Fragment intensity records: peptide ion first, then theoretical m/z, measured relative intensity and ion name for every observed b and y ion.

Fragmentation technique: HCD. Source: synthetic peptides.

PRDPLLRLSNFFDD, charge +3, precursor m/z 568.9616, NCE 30
• [134.045,32] "y1"
• [249.072,44] "y2"
• [254.161,2] "b2"
• [369.188,16] "b3"
• [396.140,4] "y3"
• [424.759,4] "b7++"
• [481.301,2] "b8++"
• [524.817,4] "b9++"
• [581.838,64] "b10++"
• [655.372,100] "b11++"
• [728.907,62] "b12++"
• [786.420,51] "b13++"

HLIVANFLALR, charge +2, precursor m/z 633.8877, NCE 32
• [175.119,6] "y1"
• [251.150,62] "b2"
• [359.240,1] "y3"
• [364.234,17] "b3"
• [463.303,5] "b4"
• [472.324,1] "y4"
• [534.340,1] "b5"
• [619.393,2] "y5"
• [648.383,1] "b6"
• [733.436,8] "y6"
• [795.451,1] "b7"
• [804.473,24] "y7"
• [903.541,46] "y8"
• [1016.625,100] "y9"
• [1129.709,27] "y10"

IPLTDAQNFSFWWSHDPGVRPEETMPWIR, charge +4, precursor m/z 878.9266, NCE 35
• [175.119,10] "y1"
• [211.144,22] "b2"
• [288.203,1] "y2"
• [324.228,2] "b3"
• [425.276,1] "b4"
• [571.335,2] "y4"
• [607.302,3] "y15+++"
• [611.340,1] "b6"
• [636.312,1] "y16+++"
• [657.835,1] "y10++"
• [698.339,2] "y17+++"
• [702.376,1] "y5"
• [735.880,1] "y12++"
• [739.398,2] "b7"
• [784.406,100] "y13++"
• [803.423,2] "y6"
• [838.399,3] "y20+++"
• [841.920,3] "y14++"
• [853.441,2] "b8"
• [887.422,3] "y21+++"
• [910.449,6] "y15++"
• [925.436,1] "y22+++"
• [932.466,3] "y7"
• [953.965,11] "y16++"
• [1047.005,8] "y17++"
• [1140.044,5] "y18++"
• [1158.561,4] "y9"
• [1213.579,3] "y19++"
• [1257.095,3] "y20++"
• [1387.650,2] "y22++"
• [1567.805,3] "y13"

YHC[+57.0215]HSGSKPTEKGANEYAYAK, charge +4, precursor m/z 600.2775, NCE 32
• [147.113,30] "y1"
• [218.150,21] "y2"
• [301.130,95] "b2"
• [381.213,13] "y3"
• [452.250,13] "y4"
• [461.160,10] "b3"
• [471.551,7] "b12+++"
• [479.203,62] "b8++"
• [481.237,46] "y13+++"
• [514.237,18] "b14+++"
• [552.251,15] "b15+++"
• [557.780,9] "y10++"
• [595.265,30] "b16+++"
• [615.314,29] "y5"
• [646.650,10] "y18+++"
• [672.825,13] "y12++"
• [673.299,30] "b18+++"
• [699.993,92] "y19+++"
• [721.352,100] "y13++"
• [744.356,14] "y6"
• [745.680,19] "y20+++"
• [751.332,19] "b20+++"
• [858.399,23] "y7"
• [957.400,14] "b8"
• [986.458,25] "y9"
• [1009.445,14] "b18++"

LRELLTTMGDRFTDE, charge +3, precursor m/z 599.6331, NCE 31
• [148.060,70] "y1"
• [263.087,27] "y2"
• [270.192,2] "b2"
• [313.205,2] "b5++"
• [363.729,7] "b6++"
• [364.135,4] "y3"
• [399.235,4] "b3"
• [485.700,5] "y8++"
• [508.284,13] "b9++"
• [512.319,24] "b4"
• [625.403,36] "b5"
• [643.848,15] "b11++"
• [667.305,8] "y5"
• [717.382,8] "b12++"
• [726.451,22] "b6"
• [767.906,21] "b13++"
• [782.332,13] "y6"
• [825.419,79] "b14++"
• [827.499,40] "b7"
• [839.353,100] "y7"
• [958.539,4] "b8"
• [970.393,32] "y8"
• [1071.441,12] "y9"
• [1172.489,2] "y10"

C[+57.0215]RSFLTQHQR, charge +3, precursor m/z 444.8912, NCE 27
• [175.119,21] "y1"
• [220.622,25] "y3++"
• [284.651,5] "y4++"
• [303.178,34] "y2"
• [317.139,3] "b2"
• [332.665,7] "b5++"
• [335.175,21] "y5++"
• [383.189,16] "b6++"
• [391.717,5] "y6++"
• [404.171,6] "b3"
• [440.236,100] "y3"
• [447.219,3] "b7++"
• [465.251,2] "y7++"
• [508.767,2] "y8++"
• [515.748,5] "b8++"
• [551.240,88] "b4"
• [568.295,54] "y4"
• [579.777,6] "b9++"
• [664.324,63] "b5"
• [669.343,48] "y5"
• [765.371,18] "b6"
• [782.427,5] "y6"
• [893.430,18] "b7"

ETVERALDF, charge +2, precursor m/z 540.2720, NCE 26
• [166.086,83] "y1"
• [231.098,17] "b2"
• [281.113,100] "y2"
• [330.166,2] "b3"
• [343.677,2] "b6++"
• [394.197,4] "y3"
• [400.219,1] "b7++"
• [425.227,7] "y7++"
• [457.733,3] "b8++"
• [465.234,1] "y4"
• [475.751,3] "y8++"
• [615.310,4] "b5"
• [621.336,23] "y5"
• [686.347,8] "b6"
• [750.378,43] "y6"
• [799.431,39] "b7"
• [849.446,52] "y7"
• [914.458,33] "b8"
• [950.494,5] "y8"

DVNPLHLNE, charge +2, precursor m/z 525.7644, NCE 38
• [148.060,33] "y1"
• [215.103,88] "b2"
• [262.103,15] "y2"
• [329.146,15] "b3"
• [361.695,12] "y6++"
• [375.187,8] "y3"
• [426.198,6] "b4"
• [512.246,100] "y4"
• [625.330,15] "y5"
• [676.341,5] "b6"
• [722.383,68] "y6"
• [836.426,22] "y7"

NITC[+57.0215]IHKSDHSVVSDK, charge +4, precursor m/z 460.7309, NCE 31
• [147.113,42] "y1"
• [228.134,10] "b2"
• [262.140,10] "y2"
• [349.172,26] "y3"
• [386.203,15] "y7++"
• [443.717,4] "y8++"
• [448.240,36] "y4"
• [451.237,7] "y12+++"
• [487.233,7] "y9++"
• [504.581,18] "y13+++"
• [538.263,100] "y14+++"
• [547.309,13] "y5"
• [551.280,16] "y10++"
• [565.270,6] "b15+++"
• [575.958,5] "y15+++"
• [602.297,5] "b5"
• [619.810,42] "y11++"
• [634.341,26] "y6"
• [676.352,22] "y12++"
• [756.367,11] "y13++"
• [771.400,10] "y7"
• [973.458,13] "y9"
• [1101.553,5] "y10"